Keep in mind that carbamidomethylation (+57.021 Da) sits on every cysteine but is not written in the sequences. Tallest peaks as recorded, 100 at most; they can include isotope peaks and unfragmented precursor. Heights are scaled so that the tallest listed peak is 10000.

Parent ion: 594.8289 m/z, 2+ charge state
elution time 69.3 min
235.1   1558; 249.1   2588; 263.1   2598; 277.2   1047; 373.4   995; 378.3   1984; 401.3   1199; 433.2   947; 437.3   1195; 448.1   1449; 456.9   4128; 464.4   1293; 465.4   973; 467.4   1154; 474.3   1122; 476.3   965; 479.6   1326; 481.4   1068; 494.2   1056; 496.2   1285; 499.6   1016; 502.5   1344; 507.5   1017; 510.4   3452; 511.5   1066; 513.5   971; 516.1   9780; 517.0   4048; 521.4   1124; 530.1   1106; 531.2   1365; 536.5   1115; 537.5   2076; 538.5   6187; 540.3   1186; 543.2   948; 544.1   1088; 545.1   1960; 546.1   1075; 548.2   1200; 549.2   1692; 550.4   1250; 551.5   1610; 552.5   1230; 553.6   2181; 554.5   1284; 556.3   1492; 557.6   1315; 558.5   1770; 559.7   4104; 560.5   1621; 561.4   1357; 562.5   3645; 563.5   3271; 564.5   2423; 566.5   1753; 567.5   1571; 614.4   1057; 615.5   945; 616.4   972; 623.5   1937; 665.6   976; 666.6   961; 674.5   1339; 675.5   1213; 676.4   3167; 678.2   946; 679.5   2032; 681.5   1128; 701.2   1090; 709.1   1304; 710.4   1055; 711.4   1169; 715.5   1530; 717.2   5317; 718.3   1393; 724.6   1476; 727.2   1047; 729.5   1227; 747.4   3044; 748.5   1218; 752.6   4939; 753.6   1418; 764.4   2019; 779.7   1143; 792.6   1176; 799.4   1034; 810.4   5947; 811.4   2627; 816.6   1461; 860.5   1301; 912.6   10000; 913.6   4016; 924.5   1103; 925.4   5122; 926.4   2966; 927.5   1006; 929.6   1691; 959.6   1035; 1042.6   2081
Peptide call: LYCEIHLLK [99%]
PTMs: only the fixed ones
Formula: C55H89N13O14S
Matched intensity: 23%
Neutral mass: 1187.643 Da
Annotated peaks: y3 +LLK 373.4 | y4 +H 510.4 | y5 +I 623.5 | y6 +E 752.6 | y7 +C 912.6 | y7²⁺ 456.9 | y8²⁺ +Y 538.5 | b2 +LY 277.2 | b3 +C 437.3 | b8 1042.6 | a2 249.1 | y4 iso1 511.5 | y6 iso1 753.6 | y7 iso1 913.6

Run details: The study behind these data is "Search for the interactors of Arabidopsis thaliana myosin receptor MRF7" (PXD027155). Species: Arabidopsis thaliana. Enzyme used for proteolysis: trypsin. Instrument: LTQ Orbitrap Velos (fragmentation by CID). MS2 resolution: low (0.5 m/z tolerance).